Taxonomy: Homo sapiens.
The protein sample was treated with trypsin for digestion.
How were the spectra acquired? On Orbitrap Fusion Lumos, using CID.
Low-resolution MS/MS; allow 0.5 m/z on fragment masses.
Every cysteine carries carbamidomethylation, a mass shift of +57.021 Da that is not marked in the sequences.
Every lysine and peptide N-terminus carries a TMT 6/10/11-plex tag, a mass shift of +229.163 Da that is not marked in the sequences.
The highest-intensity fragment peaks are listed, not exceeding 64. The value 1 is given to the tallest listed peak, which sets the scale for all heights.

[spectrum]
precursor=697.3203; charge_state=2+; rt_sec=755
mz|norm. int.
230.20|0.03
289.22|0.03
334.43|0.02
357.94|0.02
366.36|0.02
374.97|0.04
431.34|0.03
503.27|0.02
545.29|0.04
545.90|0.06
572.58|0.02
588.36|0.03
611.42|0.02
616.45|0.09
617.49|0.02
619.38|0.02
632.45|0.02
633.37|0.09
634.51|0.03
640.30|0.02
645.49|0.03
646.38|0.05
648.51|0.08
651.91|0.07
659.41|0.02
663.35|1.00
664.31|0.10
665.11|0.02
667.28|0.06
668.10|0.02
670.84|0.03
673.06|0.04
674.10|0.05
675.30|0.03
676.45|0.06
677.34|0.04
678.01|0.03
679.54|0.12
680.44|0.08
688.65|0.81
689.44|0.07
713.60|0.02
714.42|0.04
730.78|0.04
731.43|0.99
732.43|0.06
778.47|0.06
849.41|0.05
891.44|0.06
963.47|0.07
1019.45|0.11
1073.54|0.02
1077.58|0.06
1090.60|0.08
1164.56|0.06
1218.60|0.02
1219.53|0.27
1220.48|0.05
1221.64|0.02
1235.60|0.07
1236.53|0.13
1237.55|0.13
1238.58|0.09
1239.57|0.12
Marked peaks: y4 at 503.27; y5 at 663.35; y6 at 778.47; y7 at 849.41; y8 at 963.47; y9 at 1077.58; b2 at 431.34; b3 at 545.29; b4 at 616.45; b5 at 731.43; b6 at 891.44; b7 at 1019.45; b8 at 1090.60; b9 at 1219.53; y5-NH3 at 646.38; b5-NH3 at 714.42; b8-NH3 at 1073.54; a1 at 289.22; a4 at 588.36; prec-H2O^2 at 688.65; b4 iso1 at 617.49; y5 iso1 at 664.31; b5 iso1 at 732.43; b9 iso1 at 1220.48
Potential peptides: {"SNNADCQAER": "firm"}
PTMs: only the fixed ones; Mass error: +0.4 ppm; Backbone bonds with an ion: 9 of 9; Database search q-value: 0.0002; Protein: Tuftelin (TUFT1, Q9NNX1); Position in protein: 262-271; Taxon: Homo sapiens; Observed mass: 1392.626 Da